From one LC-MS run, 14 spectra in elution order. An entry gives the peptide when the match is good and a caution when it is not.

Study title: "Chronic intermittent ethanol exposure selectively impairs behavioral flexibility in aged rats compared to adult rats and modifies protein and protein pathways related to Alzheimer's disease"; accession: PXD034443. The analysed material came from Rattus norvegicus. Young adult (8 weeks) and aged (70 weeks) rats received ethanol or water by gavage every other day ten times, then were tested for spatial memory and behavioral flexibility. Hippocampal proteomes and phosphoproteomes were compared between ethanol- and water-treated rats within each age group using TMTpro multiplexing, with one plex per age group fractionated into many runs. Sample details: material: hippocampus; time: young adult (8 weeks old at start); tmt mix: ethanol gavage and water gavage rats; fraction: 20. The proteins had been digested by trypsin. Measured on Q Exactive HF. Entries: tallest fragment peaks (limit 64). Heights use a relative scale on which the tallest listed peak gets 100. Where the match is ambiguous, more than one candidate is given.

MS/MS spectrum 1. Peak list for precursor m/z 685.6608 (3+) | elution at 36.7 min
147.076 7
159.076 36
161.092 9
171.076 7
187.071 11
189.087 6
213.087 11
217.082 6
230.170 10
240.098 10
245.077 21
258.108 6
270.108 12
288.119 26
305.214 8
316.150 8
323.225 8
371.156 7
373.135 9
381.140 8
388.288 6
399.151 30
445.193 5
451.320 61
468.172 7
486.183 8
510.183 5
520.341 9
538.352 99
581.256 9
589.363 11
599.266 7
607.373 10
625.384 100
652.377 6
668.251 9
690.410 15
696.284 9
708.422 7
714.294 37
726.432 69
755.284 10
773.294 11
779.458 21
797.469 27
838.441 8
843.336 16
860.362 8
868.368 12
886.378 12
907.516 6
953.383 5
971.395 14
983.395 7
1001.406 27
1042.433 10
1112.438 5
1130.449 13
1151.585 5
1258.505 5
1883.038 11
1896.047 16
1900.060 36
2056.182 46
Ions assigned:
b2 159.076
TS-CO internal 161.092
TS-H2O internal 171.076
GE internal 187.071
TS internal 189.087
PD internal 213.087
ES internal 217.082
EQ-H2O internal 240.098
DE internal 245.077
EQ internal 258.108
b3-H2O 270.108
b3 288.119
cleaved tag 305.214
SLD internal 316.150
DEQ internal 373.135
GEPD internal 399.151
ESLD internal 445.193
y1 451.320
PDGES internal 486.183
y2-H2O 520.341
y2 538.352
PDGESL internal 599.266
y3-H2O 607.373
y3 625.384
b7-H2O 668.251
y4-H2O 708.422
y4 726.432
b8-H2O 755.284
b8 773.294
y5-H2O 779.458
y5 797.469
b9-H2O 868.368
b9 886.378
y6-H2O 907.516
b10-H2O 983.395
b10 1001.406
b11-H2O 1112.438
b11 1130.449
y8-H2O 1151.585
b12 1258.505
Likeliest peptide: TGEPDGESLDEQATSSK(tmtpro)
Reliability: confident, 99%
Theoretical neutral mass: 2053.9612 Da
Protein's organism: Rattus norvegicus

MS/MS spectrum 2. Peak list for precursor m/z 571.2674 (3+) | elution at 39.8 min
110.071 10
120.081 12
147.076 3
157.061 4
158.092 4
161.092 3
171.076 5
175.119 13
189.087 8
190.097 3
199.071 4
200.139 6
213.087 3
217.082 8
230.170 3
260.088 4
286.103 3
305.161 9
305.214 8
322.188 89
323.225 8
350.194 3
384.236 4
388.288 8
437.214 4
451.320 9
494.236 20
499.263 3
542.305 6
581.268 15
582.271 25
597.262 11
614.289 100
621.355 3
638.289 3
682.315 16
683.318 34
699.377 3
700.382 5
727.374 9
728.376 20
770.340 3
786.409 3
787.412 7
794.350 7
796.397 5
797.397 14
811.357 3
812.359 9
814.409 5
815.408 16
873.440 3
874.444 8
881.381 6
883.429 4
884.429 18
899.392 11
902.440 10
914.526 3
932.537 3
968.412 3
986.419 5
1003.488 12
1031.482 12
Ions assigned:
imm F 120.081
y1-NH3 158.092
TS-CO internal 161.092
TS-H2O internal 171.076
y1 175.119
TS internal 189.087
SE-H2O internal 199.071
a2 200.139
SE internal 217.082
SGD internal 260.088
y2-NH3 305.161
y2 322.188
b3 384.236
y3 437.214
y4 494.236
b4 499.263
y5 581.268
b5-NH3 597.262
b5 614.289
b12++ 638.289
y6 682.315
a6 699.377
b6 727.374
a7 786.409
b7-H2O 796.397
y7 811.357
b7 814.409
b8-H2O 883.429
Likeliest peptide: NLRDDISSETSGDFR
Reliability: confident, 99%
Theoretical neutral mass: 1710.7809 Da
Protein's organism: Rattus norvegicus

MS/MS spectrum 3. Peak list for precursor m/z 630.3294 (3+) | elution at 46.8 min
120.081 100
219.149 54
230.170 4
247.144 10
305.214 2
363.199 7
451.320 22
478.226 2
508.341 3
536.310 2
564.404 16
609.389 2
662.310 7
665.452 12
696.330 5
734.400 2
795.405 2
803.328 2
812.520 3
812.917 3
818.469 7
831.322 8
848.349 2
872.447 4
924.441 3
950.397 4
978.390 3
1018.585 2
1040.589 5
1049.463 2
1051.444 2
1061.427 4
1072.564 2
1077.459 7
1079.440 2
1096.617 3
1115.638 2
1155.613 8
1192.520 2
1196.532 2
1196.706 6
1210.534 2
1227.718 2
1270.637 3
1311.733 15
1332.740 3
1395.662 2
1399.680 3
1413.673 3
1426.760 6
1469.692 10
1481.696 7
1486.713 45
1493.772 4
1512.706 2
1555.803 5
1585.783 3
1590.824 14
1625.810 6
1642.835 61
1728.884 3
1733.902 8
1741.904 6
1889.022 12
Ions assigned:
imm F 120.081
a2 219.149
b2 247.144
cleaved tag 305.214
y1 451.320
y2 564.404
y3 665.452
y4 812.520
y11-H2O++ 812.917
a9 1049.463
b9 1077.459
y7 1196.706
y8 1311.733
y9 1426.760
y10 1555.803
y11-NH3 1625.810
y11 1642.835
y12 1741.904
Likeliest peptide: FVSEDDRNNFTLK(tmtpro)
Reliability: confident, 99%
Theoretical neutral mass: 1887.9651 Da
Protein's organism: Rattus norvegicus

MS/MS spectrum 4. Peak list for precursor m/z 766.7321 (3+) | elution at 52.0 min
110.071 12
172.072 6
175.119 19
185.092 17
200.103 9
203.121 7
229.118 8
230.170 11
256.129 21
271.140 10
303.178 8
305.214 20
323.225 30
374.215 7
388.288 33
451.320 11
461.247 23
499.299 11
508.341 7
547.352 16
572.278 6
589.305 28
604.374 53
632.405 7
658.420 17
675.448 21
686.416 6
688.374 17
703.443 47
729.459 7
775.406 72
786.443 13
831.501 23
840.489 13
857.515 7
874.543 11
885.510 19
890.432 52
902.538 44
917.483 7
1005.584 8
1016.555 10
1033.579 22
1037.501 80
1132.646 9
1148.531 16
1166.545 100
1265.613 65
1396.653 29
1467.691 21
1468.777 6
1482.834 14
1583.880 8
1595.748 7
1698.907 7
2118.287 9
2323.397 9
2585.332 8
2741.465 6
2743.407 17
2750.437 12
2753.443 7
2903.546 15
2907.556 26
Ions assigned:
NG internal 172.072
y1 175.119
QA internal 200.103
VE internal 229.118
NGV internal 271.140
y2 303.178
cleaved tag 305.214
y3 374.215
y4 461.247
b2 547.352
y5-NH3 572.278
y5 589.305
b3 604.374
a4 675.448
b4-NH3 686.416
y6 688.374
b4 703.443
y7 775.406
b5 831.501
a6 874.543
b6-NH3 885.510
y8 890.432
b6 902.538
a7 1005.584
b7-NH3 1016.555
b7 1033.579
y9 1037.501
b8 1132.646
y10-H2O 1148.531
y10 1166.545
y11 1265.613
y12 1396.653
y13 1467.691
y14 1595.748
Likeliest peptide: K(tmtpro)NGVQAMVEFDSVQSAQR
Reliability: confident, 98%
Theoretical neutral mass: 2297.1759 Da
Protein's organism: Rattus norvegicus

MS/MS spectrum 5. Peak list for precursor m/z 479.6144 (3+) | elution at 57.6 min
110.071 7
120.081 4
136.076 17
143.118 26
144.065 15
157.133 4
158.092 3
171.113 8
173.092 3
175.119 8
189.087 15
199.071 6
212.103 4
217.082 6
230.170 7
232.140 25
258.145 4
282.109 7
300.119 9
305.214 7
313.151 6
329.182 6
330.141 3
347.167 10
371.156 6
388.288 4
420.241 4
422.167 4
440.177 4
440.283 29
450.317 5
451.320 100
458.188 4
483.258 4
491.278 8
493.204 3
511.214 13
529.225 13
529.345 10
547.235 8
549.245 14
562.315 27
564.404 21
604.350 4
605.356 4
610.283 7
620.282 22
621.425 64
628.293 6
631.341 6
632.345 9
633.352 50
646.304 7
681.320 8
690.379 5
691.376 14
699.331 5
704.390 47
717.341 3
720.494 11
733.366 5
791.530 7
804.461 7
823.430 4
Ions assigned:
a2 189.087
b2-H2O 199.071
b2 217.082
SAV internal 258.145
b3-H2O 300.119
cleaved tag 305.214
ASAV internal 329.182
b4-H2O 371.156
y1 451.320
b5-H2O 458.188
b6-H2O 529.225
b6 547.235
y2 564.404
y3 621.425
b7-H2O 628.293
b7 646.304
b8-H2O 699.331
b8 717.341
y4 720.494
y5 791.530
Likeliest peptide: DTTASAVAVGLK(tmtpro)
Reliability: confident, 99%
Theoretical neutral mass: 1435.8207 Da
Protein's organism: Rattus norvegicus

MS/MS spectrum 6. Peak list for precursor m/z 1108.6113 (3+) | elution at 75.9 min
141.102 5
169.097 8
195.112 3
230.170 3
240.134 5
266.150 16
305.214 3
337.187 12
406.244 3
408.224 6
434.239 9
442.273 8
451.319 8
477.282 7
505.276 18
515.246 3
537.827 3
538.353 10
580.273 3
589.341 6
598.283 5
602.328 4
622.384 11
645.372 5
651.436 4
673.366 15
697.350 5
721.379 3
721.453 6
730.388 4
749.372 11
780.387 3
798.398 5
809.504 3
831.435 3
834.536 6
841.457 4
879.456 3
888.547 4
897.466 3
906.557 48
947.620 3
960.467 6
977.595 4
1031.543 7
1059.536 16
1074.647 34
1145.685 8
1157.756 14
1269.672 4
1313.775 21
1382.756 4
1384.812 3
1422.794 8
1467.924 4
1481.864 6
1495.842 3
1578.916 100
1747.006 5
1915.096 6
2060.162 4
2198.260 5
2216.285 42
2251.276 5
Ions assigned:
PA-CO internal 141.102
PA internal 169.097
PP internal 195.112
PAA internal 240.134
PPA internal 266.150
cleaved tag 305.214
PPAA internal 337.187
PAAPA internal 408.224
PPAAP internal 434.239
y1 451.319
PPAAPA internal 505.276
b6 515.246
y8++ 537.827
y2 538.353
b7-H2O 598.283
y3 651.436
b8-H2O 697.350
b9-H2O 798.398
y5 809.504
y6-H2O 888.547
b10-H2O 897.466
y6 906.557
y7 977.595
y8 1074.647
y9 1145.685
y11 1313.775
y12 1384.812
y13 1481.864
y14 1578.916
y16 1747.006
y18 1915.096
y22 2251.276
Likeliest peptide: EAASGVTVTVTGPPAAPAPAPPAPAAPAPGTLSK(tmtpro)
Reliability: fairly confident, 90%
Theoretical neutral mass: 3322.8097 Da
Protein's organism: Rattus norvegicus

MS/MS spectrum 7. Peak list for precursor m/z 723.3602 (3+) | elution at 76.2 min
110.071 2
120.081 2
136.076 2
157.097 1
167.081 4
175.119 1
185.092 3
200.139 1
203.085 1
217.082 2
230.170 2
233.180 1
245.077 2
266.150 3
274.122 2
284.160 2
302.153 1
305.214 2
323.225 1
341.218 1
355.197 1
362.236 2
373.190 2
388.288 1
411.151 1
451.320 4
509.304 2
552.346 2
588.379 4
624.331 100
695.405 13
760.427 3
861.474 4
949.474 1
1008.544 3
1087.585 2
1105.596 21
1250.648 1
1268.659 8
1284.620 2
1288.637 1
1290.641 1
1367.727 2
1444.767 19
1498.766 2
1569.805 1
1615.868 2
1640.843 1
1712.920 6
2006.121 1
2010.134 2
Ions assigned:
imm H 110.071
imm F 120.081
imm Y 136.076
a2 217.082
b2 245.077
PSV-H2O internal 266.150
AAM internal 274.122
PSV internal 284.160
AMV internal 302.153
cleaved tag 305.214
PSVA internal 355.197
VAAM internal 373.190
b4-H2O 411.151
y1 451.320
y2 588.379
y4 760.427
y5 861.474
y6 1008.544
y7-H2O 1087.585
y7 1105.596
y8-H2O 1250.648
y8 1268.659
y9 1367.727
y10 1498.766
y11 1569.805
y12 1640.843
Likeliest peptide: DEPSVAAMVYPFTGDHK(tmtpro)
Reliability: confident, 99%
Theoretical neutral mass: 2167.0580 Da
Protein's organism: Rattus norvegicus

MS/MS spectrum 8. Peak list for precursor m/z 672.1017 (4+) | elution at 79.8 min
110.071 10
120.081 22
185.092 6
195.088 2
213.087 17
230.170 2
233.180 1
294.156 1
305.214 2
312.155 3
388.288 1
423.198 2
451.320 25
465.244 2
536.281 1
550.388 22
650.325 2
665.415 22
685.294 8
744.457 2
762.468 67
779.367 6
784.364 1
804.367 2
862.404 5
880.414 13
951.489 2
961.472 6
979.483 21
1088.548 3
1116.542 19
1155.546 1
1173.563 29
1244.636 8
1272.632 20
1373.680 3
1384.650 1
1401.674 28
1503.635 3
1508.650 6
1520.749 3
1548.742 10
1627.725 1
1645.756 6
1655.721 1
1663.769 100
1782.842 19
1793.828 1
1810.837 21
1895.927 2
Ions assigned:
imm H 110.071
imm F 120.081
PD-CO internal 185.092
HG internal 195.088
PD internal 213.087
VHG internal 294.156
cleaved tag 305.214
PDV internal 312.155
HGVE internal 423.198
y1 451.320
b1 465.244
b2 536.281
y2 550.388
b3 650.325
y3 665.415
y4-H2O 744.457
y4 762.468
b4 779.367
b5-H2O 862.404
b5 880.414
a6 951.489
b6-H2O 961.472
b6 979.483
a7 1088.548
b7 1116.542
b8-H2O 1155.546
b8 1173.563
a9 1244.636
b9 1272.632
a10 1373.680
b10-NH3 1384.650
b10 1401.674
a11 1520.749
b11 1548.742
b12-H2O 1645.756
b12 1663.769
a13 1782.842
b13 1810.837
Likeliest peptide: (tmtpro)-C(cam)ANETVHGVEFDFIPDVK(tmtpro)
Reliability: confident, 99%
Theoretical neutral mass: 2684.3765 Da

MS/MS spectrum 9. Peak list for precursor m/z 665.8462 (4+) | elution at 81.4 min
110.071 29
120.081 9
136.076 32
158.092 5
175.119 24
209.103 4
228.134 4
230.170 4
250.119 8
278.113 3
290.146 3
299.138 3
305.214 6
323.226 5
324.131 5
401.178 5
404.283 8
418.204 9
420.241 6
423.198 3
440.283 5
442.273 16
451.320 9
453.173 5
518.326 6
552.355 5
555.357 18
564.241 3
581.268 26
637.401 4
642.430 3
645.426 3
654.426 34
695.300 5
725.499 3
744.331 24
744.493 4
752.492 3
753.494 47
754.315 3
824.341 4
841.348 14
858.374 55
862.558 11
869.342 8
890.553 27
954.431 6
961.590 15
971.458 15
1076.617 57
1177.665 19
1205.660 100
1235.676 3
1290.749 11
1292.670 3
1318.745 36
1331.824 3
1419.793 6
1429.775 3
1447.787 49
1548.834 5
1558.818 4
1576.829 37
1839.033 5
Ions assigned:
imm H 110.071
imm Y 136.076
y1-NH3 158.092
y1 175.119
HA internal 209.103
IN internal 228.134
NY-CO internal 250.119
NY internal 278.113
y2 290.146
cleaved tag 305.214
HAD internal 324.131
y3-NH3 401.178
y3 418.204
VHAD internal 423.198
b1 442.273
HADE internal 453.173
b2 555.357
y4-NH3 564.241
y4 581.268
b3 654.426
a4 725.499
y5 744.331
b4 753.494
y6-NH3 841.348
y6 858.374
a5 862.558
b5 890.553
b6 961.590
y7 971.458
b7 1076.617
a8 1177.665
b8 1205.660
a9 1290.749
b9 1318.745
a10 1419.793
b10-H2O 1429.775
b10 1447.787
a11 1548.834
b11-H2O 1558.818
b11 1576.829
Likeliest peptide: (tmtpro)-HIVVHADELEELINYYQDR
Reliability: confident, 99%
Theoretical neutral mass: 2659.3567 Da
Protein's organism: Rattus norvegicus

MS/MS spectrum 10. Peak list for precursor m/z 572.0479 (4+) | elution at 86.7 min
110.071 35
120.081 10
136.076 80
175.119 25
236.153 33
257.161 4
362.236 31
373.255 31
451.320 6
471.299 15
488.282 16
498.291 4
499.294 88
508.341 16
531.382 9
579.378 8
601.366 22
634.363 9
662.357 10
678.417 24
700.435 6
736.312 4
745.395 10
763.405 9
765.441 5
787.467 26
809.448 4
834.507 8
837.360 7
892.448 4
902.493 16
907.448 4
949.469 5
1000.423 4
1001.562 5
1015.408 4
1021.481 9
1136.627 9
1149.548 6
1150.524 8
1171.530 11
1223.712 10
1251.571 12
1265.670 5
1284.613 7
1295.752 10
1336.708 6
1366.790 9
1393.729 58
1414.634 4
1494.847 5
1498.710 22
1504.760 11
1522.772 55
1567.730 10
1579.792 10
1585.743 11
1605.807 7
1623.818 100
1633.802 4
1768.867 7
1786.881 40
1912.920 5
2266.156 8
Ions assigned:
imm H 110.071
imm Y 136.076
y1 175.119
y2-NH3 257.161
b1 362.236
y3 373.255
a2 471.299
y4 488.282
b2 499.294
y5 601.366
a3 634.363
b3 662.357
y6 700.435
b4-H2O 745.395
b4 763.405
y7 787.467
b5 892.448
y8 902.493
b6 949.469
y9 1001.562
b8 1171.530
y11 1265.670
b9 1284.613
y12 1336.708
y13 1393.729
b11 1498.710
y14-H2O 1504.760
y14 1522.772
b12-H2O 1567.730
b12 1585.743
y15-H2O 1605.807
y15 1623.818
y16-H2O 1768.867
y16 1786.881
b15 1912.920
Likeliest peptide: (tmtpro)-GHYTEGAELVDSVLDVVR and a sodium ion in place of a proton (+21.982 Da), position not fixed by the fragments
Reliability: fairly confident, 90%

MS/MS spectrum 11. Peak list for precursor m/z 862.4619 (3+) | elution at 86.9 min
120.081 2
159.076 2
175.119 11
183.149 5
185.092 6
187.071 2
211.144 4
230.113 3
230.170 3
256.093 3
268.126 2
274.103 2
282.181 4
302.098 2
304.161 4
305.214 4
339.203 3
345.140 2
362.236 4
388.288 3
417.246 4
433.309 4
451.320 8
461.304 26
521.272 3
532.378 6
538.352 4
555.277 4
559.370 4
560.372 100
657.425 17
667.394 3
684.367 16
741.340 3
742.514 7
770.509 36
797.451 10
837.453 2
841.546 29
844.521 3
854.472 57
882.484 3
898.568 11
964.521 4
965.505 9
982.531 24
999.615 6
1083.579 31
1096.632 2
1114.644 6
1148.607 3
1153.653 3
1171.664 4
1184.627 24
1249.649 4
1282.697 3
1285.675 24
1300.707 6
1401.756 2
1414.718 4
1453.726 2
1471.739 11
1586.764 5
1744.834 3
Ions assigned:
GT internal 159.076
y1 175.119
PL-CO internal 183.149
GE internal 187.071
PL internal 211.144
TQ internal 230.113
GTD-H2O internal 256.093
GTD internal 274.103
PLA internal 282.181
DGE internal 302.098
y2 304.161
cleaved tag 305.214
PLAG internal 339.203
AGTD internal 345.140
b1 362.236
y3 417.246
a2 433.309
b2 461.304
a3 532.378
PLAGTD internal 555.277
b3 560.372
b4 657.425
y6 684.367
a5 742.514
b5 770.509
y7 797.451
y8-NH3 837.453
b6 841.546
y8 854.472
b7 898.568
y9-H2O 964.521
y9-NH3 965.505
y9 982.531
b8 999.615
y10 1083.579
b9-H2O 1096.632
b9 1114.644
b10-H2O 1153.653
b10 1171.664
y11 1184.627
b11-H2O 1282.697
y12 1285.675
b11 1300.707
b12 1401.756
y13 1414.718
y14-H2O 1453.726
y14 1471.739
y15 1586.764
y17 1744.834
Likeliest peptide: (tmtpro)-GVVPLAGTDGETTTQGLD(-h2o)GLLER
Reliability: fairly confident, 85%
Theoretical neutral mass: 2584.3669 Da
Protein's organism: Rattus norvegicus

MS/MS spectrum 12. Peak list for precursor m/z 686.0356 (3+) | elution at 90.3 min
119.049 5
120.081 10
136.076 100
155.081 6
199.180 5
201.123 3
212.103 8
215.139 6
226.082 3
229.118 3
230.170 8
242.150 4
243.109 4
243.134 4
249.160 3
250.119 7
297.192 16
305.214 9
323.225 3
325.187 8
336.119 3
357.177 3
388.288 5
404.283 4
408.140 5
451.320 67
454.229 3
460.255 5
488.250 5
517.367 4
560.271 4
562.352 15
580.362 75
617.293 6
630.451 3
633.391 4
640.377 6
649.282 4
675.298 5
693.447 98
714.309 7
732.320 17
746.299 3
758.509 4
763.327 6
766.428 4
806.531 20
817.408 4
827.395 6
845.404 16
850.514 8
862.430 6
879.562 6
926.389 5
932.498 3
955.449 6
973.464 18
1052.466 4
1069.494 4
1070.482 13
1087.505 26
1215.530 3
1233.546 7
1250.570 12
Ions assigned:
imm Y 136.076
b2 155.081
DL-CO internal 201.123
b3 212.103
LE-CO internal 215.139
DL internal 229.118
LQ internal 242.150
QN internal 243.109
LE internal 243.134
a4 297.192
cleaved tag 305.214
b4 325.187
DLQ internal 357.177
YED internal 408.140
y1 451.320
a5 460.255
b5 488.250
PGIYE internal 560.271
y2-H2O 562.352
y2 580.362
b6 617.293
PGIYED internal 675.298
y3 693.447
b7-H2O 714.309
b7 732.320
y4 806.531
a8 817.408
b8-H2O 827.395
b8 845.404
b9-H2O 955.449
b9 973.464
b10-H2O 1069.494
b10-NH3 1070.482
b10 1087.505
b11-NH3 1233.546
b11 1250.570
Likeliest peptide: GPGIYEDLQNYILEK(tmtpro)
Reliability: confident, 99%
Theoretical neutral mass: 2055.0849 Da
Protein's organism: Rattus norvegicus

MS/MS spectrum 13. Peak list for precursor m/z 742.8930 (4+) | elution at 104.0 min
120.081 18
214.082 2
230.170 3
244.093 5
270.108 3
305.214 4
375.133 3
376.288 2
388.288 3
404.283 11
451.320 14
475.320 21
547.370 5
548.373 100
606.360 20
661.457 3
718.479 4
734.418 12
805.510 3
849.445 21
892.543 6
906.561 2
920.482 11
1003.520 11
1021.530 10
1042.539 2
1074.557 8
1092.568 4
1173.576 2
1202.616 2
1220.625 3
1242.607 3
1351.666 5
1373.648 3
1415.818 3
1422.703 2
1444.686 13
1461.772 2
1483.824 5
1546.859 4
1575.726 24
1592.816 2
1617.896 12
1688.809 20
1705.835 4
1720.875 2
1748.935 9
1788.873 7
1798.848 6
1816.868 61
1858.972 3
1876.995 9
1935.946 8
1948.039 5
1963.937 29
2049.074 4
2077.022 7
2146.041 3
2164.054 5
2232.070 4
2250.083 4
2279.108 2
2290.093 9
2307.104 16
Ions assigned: -
Likeliest peptide: no peptide assigned

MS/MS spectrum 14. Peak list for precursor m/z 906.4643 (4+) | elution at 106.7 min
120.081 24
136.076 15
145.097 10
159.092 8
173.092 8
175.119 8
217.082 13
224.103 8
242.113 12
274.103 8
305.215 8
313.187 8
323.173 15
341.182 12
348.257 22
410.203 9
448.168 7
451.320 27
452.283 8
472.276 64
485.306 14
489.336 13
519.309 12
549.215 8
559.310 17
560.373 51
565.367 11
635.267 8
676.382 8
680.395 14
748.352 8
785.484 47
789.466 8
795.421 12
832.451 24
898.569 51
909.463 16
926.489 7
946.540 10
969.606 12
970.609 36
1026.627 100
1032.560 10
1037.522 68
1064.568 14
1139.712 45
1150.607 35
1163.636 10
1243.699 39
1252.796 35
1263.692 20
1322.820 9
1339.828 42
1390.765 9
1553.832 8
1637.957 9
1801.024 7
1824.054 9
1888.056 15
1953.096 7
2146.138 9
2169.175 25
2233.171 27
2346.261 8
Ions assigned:
imm F 120.081
imm Y 136.076
a2 145.097
b2 173.092
y1 175.119
cleaved tag 305.215
b6 635.267
y5 676.382
b7 748.352
y6 789.466
y9-CH4SO 1026.627
y15-H2O++ 1064.568
y11 1637.957
y12 1801.024
y13-CH4SO 1824.054
y13 1888.056
y14-CH4SO 1953.096
y15 2146.138
y16-CH4SO 2169.175
y16 2233.171
y17 2346.261
Likeliest peptide: TAFDEAIAELDTLSEESYK(tmtpro)DSTLIM(ox)QLLR
Reliability: fairly confident, 90%
Theoretical neutral mass: 3621.8296 Da
Protein's organism: Rattus norvegicus